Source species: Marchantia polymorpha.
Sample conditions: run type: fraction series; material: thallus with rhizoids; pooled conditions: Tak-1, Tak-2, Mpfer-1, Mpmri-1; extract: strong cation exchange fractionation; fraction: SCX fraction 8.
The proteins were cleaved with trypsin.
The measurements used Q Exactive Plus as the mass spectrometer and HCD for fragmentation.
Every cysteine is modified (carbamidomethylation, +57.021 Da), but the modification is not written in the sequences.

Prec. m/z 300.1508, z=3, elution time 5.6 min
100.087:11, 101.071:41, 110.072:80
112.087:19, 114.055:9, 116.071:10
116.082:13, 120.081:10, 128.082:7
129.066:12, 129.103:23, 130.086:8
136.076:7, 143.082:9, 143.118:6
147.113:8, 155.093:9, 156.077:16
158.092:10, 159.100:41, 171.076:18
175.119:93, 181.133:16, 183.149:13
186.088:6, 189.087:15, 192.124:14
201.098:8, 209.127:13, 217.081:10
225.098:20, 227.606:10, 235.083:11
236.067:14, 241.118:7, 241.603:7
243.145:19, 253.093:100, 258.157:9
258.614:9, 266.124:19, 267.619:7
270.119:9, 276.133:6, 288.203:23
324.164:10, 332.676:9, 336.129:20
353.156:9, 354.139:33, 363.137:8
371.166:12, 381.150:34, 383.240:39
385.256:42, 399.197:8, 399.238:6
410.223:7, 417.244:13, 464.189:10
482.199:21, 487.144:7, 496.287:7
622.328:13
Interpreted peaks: [(175.119, "y1 +R"), (417.244, "y3 +LE"), (209.127, "y3²⁺"), (266.124, "b2 +HQ"), (353.156, "b3 +S"), (482.199, "b4 +E"), (241.603, "b4²⁺"), (158.092, "y1-NH3"), (399.238, "y3-H2O"), (336.129, "b3-NH3"), (464.189, "b4-H2O"), (101.071, "Q immonium"), (110.072, "H immonium"), (112.087, "R-NH3 immonium")]
Possible identities: {"HQSELER": 0.75, "something else": 0.25}